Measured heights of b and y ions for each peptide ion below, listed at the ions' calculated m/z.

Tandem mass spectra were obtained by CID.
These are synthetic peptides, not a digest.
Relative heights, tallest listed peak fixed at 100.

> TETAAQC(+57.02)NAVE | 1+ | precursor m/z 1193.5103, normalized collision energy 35
• 474.22/2 "b5"
• 592.24/6 "y5"
• 602.28/3 "b6"
• 720.30/9 "y6"
• 762.31/5 "b7"
• 791.34/8 "y7"
• 862.37/5 "y8"
• 876.35/7 "b8"
• 947.39/48 "b9"
• 963.42/14 "y9"
• 1046.46/100 "b10"

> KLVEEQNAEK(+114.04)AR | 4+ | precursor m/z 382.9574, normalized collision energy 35
• 171.13/3 "b3++"
• 175.12/4 "y1"
• 230.13/2 "y5+++"
• 235.65/12 "b4++"
• 242.19/23 "b2"
• 244.65/18 "y3++"
• 246.16/14 "y2"
• 268.14/7 "y6+++"
• 300.17/52 "b5++"
• 309.17/31 "y4++"
• 310.83/18 "y7+++"
• 341.25/50 "b3"
• 344.69/70 "y5++"
• 353.84/14 "y8+++"
• 364.20/36 "b6++"
• 396.86/8 "y9+++"
• 401.71/100 "y6++"
• 421.22/13 "b7++"
• 428.56/10 "b10+++"
• 429.88/19 "y10+++"
• 452.24/5 "b11+++"
• 456.74/56 "b8++"
• 465.74/54 "y7++"
• 467.58/12 "y11+++"
• 470.30/29 "b4"
• 488.29/8 "y3"
• 521.26/25 "b9++"
• 530.26/23 "y8++"
• 594.78/2 "y9++"
• 599.34/13 "b5"
• 617.34/12 "y4"
• 727.40/3 "b6"

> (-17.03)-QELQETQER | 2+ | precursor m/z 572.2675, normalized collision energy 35
• 175.12/20 "y1"
• 241.08/24 "b2"
• 267.14/1 "y4++"
• 304.16/40 "y2"
• 331.66/11 "y5++"
• 354.17/30 "b3"
• 395.69/25 "y6++"
• 432.22/40 "y3"
• 452.23/40 "y7++"
• 482.22/43 "b4"
• 516.75/10 "y8++"
• 533.27/87 "y4"
• 611.27/67 "b5"
• 662.31/100 "y5"
• 712.31/25 "b6"
• 790.37/15 "y6"
• 840.37/17 "b7"
• 903.45/6 "y7"
• 969.42/22 "b8"

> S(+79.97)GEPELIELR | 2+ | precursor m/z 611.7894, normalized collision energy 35
• 175.12/1 "y1"
• 225.03/11 "b2"
• 288.20/3 "y2"
• 354.07/40 "b3"
• 417.25/15 "y3"
• 435.26/12 "y7++"
• 499.78/2 "y8++"
• 530.33/10 "y4"
• 580.17/2 "b5"
• 643.41/3 "y5"
• 693.25/4 "b6"
• 772.46/1 "y6"
• 806.33/8 "b7"
• 869.51/100 "y7"
• 935.38/2 "b8"
• 1048.46/2 "b9"

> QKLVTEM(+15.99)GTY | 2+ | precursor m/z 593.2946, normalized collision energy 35
• 182.08/18 "y1"
• 283.13/7 "y2"
• 340.15/7 "y3"
• 370.24/25 "b3"
• 423.72/32 "b7++"
• 452.23/75 "b8++"
• 469.31/54 "b4"
• 487.19/25 "y4"
• 502.76/36 "b9++"
• 570.36/18 "b5"
• 616.23/14 "y5"
• 699.40/32 "b6"
• 717.28/100 "y6"
• 816.34/11 "y7"
• 846.44/7 "b7"
• 929.43/25 "y8"
• 1004.51/11 "b9"

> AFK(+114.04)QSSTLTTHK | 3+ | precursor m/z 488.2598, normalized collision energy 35
• 147.11/4 "y1"
• 219.11/15 "b2"
• 231.13/3 "b3++"
• 243.64/9 "y4++"
• 284.17/11 "y2"
• 295.16/4 "b4++"
• 300.18/10 "y5++"
• 338.67/7 "b5++"
• 350.70/15 "y6++"
• 382.19/5 "b6++"
• 385.22/18 "y3"
• 394.22/11 "y7++"
• 432.71/12 "b7++"
• 437.74/21 "y8++"
• 461.25/39 "b3"
• 501.76/9 "y9++"
• 539.78/7 "b9++"
• 589.31/13 "b4"
• 590.30/8 "b10++"
• 599.35/46 "y5"
• 622.83/100 "y10++"
• 658.83/25 "b11++"
• 676.34/13 "b5"
• 696.37/11 "y11++"
• 700.40/39 "y6"
• 763.37/6 "b6"
• 787.43/7 "y7"
• 864.42/10 "b7"
• 874.46/6 "y8"
• 977.51/1 "b8"
• 1002.52/2 "y9"

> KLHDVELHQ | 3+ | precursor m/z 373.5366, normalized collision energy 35
• 147.08/21 "y1"
• 247.64/20 "b4++"
• 284.14/7 "y2"
• 297.17/33 "b5++"
• 313.17/13 "y5++"
• 361.70/100 "b6++"
• 379.25/3 "b3"
• 397.22/20 "y3"
• 439.21/5 "y7++"
• 486.77/36 "b8++"
• 494.27/16 "b4"
• 495.75/36 "y8++"
• 526.26/49 "y4"
• 625.33/15 "y5"
• 740.36/2 "y6"
• 835.47/2 "b7"

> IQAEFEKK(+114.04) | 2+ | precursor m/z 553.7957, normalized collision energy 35
• 242.15/35 "b2"
• 261.16/6 "y1"
• 313.19/9 "b3"
• 333.18/1 "y4++"
• 389.25/8 "y2"
• 433.22/1 "y6++"
• 442.23/7 "b4"
• 497.25/33 "y7++"
• 518.29/11 "y3"
• 589.30/3 "b5"
• 665.36/20 "y4"
• 718.34/4 "b6"
• 794.40/16 "y5"
• 846.44/5 "b7"
• 865.44/100 "y6"
• 993.50/1 "y7"